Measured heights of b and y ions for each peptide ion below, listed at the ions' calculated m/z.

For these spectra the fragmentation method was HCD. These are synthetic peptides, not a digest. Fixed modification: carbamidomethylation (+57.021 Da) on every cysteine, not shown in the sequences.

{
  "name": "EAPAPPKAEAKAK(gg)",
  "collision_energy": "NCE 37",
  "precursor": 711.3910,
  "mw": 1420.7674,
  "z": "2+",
  "Mz": [527.306, 1053.605, 956.552, 478.780, 731.405, 298.140, 201.087, 611.351, 859.500, 531.325, 1124.642, 660.367, 430.253, 460.288, 1221.695, 369.177, 562.825, 646.870],
  "rel": [100, 51, 38, 26, 20, 12, 11, 11, 10, 9, 8, 7, 6, 5, 5, 3, 3, 3],
  "ann": ["y9(2+)", "y9", "y8", "y8(2+)", "y6", "b3", "b2", "y11(2+)", "y7", "y4", "y10", "y5", "y7(2+)", "y3", "y11", "b4", "y10(2+)", "y12(2+)"]
}

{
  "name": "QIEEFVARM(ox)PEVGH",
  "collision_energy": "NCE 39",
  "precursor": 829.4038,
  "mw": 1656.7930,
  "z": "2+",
  "Mz": [156.077, 213.098, 312.167, 538.262, 242.150, 371.193, 973.510, 500.235, 1011.504, 441.209, 647.304, 746.372, 1158.572],
  "rel": [100, 66, 15, 12, 10, 6, 6, 5, 4, 2, 2, 1, 1],
  "ann": ["y1", "y2", "y3", "y5", "b2", "b3", "b8", "b4", "y9", "y4", "b5", "b6", "y10"]
}

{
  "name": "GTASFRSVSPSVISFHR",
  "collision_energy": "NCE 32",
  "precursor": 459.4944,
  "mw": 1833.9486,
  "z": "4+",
  "Mz": [546.278, 659.362, 459.246, 159.076, 175.119, 758.431, 845.463, 312.178, 330.185, 471.761, 273.643, 942.516, 379.719, 515.277, 806.416, 893.448, 230.127, 314.843, 559.634],
  "rel": [100, 58, 32, 17, 17, 14, 14, 12, 12, 9, 7, 4, 2, 2, 2, 2, 1, 1, 1],
  "ann": ["y4", "y5", "y3", "b2", "y1", "y6", "y7", "y2", "y5(2+)", "y8(2+)", "y4(2+)", "y8", "y6(2+)", "y9(2+)", "b8", "b9", "y3(2+)", "y8(3+)", "y15(3+)"]
}

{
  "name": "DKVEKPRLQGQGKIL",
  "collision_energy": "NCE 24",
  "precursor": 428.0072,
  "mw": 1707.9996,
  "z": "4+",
  "Mz": [555.343, 428.766, 430.302, 489.300, 427.248, 526.642, 132.102, 370.565, 488.948, 472.240, 547.819, 576.330, 732.918, 244.129, 245.186],
  "rel": [100, 60, 60, 50, 40, 40, 30, 30, 30, 20, 20, 20, 20, 10, 10],
  "ann": ["y10(2+)", "y8(2+)", "y4", "y13(3+)", "b7(2+)", "b14(3+)", "y1", "y10(3+)", "b13(3+)", "b4", "b9(2+)", "b10(2+)", "b13(2+)", "b2", "y2"]
}

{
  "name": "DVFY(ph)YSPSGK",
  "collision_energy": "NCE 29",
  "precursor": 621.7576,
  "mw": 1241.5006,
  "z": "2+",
  "Mz": [514.710, 1028.412, 881.344, 638.314, 388.219, 215.103, 475.251, 362.171, 204.134, 605.201, 147.113, 291.166, 564.244],
  "rel": [100, 63, 46, 40, 36, 24, 18, 8, 7, 6, 5, 5, 3],
  "ann": ["y8(2+)", "y8", "y7", "y6", "y4", "b2", "y5", "b3", "y2", "b4", "y1", "y3", "y9(2+)"]
}

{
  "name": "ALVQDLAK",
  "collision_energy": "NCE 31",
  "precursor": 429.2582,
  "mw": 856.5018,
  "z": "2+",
  "Mz": [673.388, 574.320, 185.128, 331.234, 446.261, 218.150, 147.113, 527.282, 786.472, 337.198],
  "rel": [100, 44, 42, 22, 22, 17, 9, 7, 5, 3],
  "ann": ["y6", "y5", "b2", "y3", "y4", "y2", "y1", "b5", "y7", "y6(2+)"]
}

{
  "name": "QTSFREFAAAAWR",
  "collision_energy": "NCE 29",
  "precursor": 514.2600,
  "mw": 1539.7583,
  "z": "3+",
  "Mz": [656.333, 503.272, 574.310, 432.235, 706.857, 645.347, 361.198, 175.119, 612.817, 539.283, 287.658, 230.114, 252.140, 792.415, 216.621, 323.177, 461.233, 484.235, 921.458, 967.463, 896.426],
  "rel": [100, 83, 82, 51, 44, 39, 20, 19, 16, 14, 8, 7, 6, 4, 3, 2, 2, 2, 2, 2, 1],
  "ann": ["y11(2+)", "y4", "y5", "y3", "y12(2+)", "y6", "y2", "y1", "y10(2+)", "y9(2+)", "y5(2+)", "b2", "y4(2+)", "y7", "y3(2+)", "y6(2+)", "y8(2+)", "b8(2+)", "y8", "b8", "b7"]
}

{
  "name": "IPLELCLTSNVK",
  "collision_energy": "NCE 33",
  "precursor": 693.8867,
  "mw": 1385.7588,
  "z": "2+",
  "Mz": [637.345, 211.144, 1063.545, 821.419, 934.503, 1176.629, 453.271, 548.304, 447.256, 661.388, 147.113, 1273.682, 246.181, 360.224, 726.385, 324.228, 566.355, 839.470, 467.755, 588.818, 1141.592],
  "rel": [100, 63, 48, 40, 36, 32, 31, 20, 16, 16, 14, 12, 7, 7, 7, 6, 4, 3, 2, 2, 2],
  "ann": ["y11(2+)", "b2", "y9", "y7", "y8", "y10", "b4", "y5", "y4", "y6", "y1", "y11", "y2", "y3", "b6", "b3", "b5", "b7", "y8(2+)", "y10(2+)", "b10"]
}

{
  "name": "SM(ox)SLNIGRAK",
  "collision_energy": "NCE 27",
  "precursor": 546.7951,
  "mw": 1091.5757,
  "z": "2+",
  "Mz": [858.516, 658.399, 431.272, 235.075, 429.761, 771.484, 544.357, 322.107, 503.279, 147.113, 549.234, 662.318, 946.477, 218.150, 875.440, 374.251, 435.191, 473.742, 386.245, 438.224],
  "rel": [100, 71, 51, 46, 28, 28, 27, 25, 16, 10, 9, 9, 8, 6, 5, 4, 4, 4, 3, 3],
  "ann": ["y8", "y6", "y4", "b2", "y8(2+)", "y7", "y5", "b3", "y9(2+)", "y1", "b5", "b6", "b9", "y2", "b8", "y3", "b4", "b9(2+)", "y7(2+)", "b8(2+)"]
}

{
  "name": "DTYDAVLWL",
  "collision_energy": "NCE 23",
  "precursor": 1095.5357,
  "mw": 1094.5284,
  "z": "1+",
  "Mz": [778.362, 665.278, 964.441, 566.209, 530.334, 495.172, 318.181, 431.265],
  "rel": [100, 92, 75, 33, 7, 6, 5, 5],
  "ann": ["b7", "b6", "b8", "b5", "y4", "b4", "y2", "y3"]
}